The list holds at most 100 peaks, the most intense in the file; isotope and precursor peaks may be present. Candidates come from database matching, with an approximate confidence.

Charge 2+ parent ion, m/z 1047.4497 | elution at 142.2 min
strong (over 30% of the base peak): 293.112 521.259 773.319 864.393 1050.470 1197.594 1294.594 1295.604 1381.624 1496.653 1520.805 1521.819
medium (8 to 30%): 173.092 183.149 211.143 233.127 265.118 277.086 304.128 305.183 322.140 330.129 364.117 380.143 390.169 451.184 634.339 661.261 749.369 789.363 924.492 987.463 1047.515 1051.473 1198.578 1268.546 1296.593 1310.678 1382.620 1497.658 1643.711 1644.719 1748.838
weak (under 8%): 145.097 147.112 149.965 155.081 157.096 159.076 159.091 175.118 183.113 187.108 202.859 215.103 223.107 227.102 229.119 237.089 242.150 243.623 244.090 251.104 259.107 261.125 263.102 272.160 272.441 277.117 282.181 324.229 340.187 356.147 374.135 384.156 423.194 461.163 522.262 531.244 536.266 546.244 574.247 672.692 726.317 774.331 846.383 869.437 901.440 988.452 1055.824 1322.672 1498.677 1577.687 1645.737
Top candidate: ASYEFDSPFWDDISESAK
Chance of being right: 0.99
Modifications: none | Molecular formula: C95H128N20O34 | Matched intensity: 45% | Cleavages seen: 13 of 17 | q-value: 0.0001 | Source protein: Calcium/calmodulin-dependent protein kinase type 1B (Pnck, Q9QYK9) | Measured neutral mass: 2092.885 Da | Residues the ladder does not order: A1-S2, P8-F9, S14-E15, S16-A17
Identified fragments:
147.112  y_1
159.076  b_2
159.091  immonium W
304.128  b_3-H2O
305.183  y_3
322.140  b_3
380.143  int SYE
451.184  b_4
521.259  y_5
522.262  y_5 13C
634.339  y_6
661.261  int PFWDD
749.369  y_7
846.383  y_8-H2O
864.393  y_8
1050.470  y_9
1051.473  y_9 13C
1294.594  y_11
1295.604  y_11 13C
1381.624  y_12
1382.620  y_12 13C
1496.653  y_13
1497.658  y_13 13C
1643.711  y_14
1644.719  y_14 13C

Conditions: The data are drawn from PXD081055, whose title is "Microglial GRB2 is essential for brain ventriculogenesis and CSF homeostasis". Sampled organism(s): Mus musculus. Experimental condition: material: whole brain; genotype: microglia-specific Grb2 knockout (Cx3cr1-Cre Grb2 fl/fl); health: hydrocephalus. The enzyme used for digestion was trypsin. Spectra were acquired by HCD fragmentation; the instrument was Q Exactive Plus.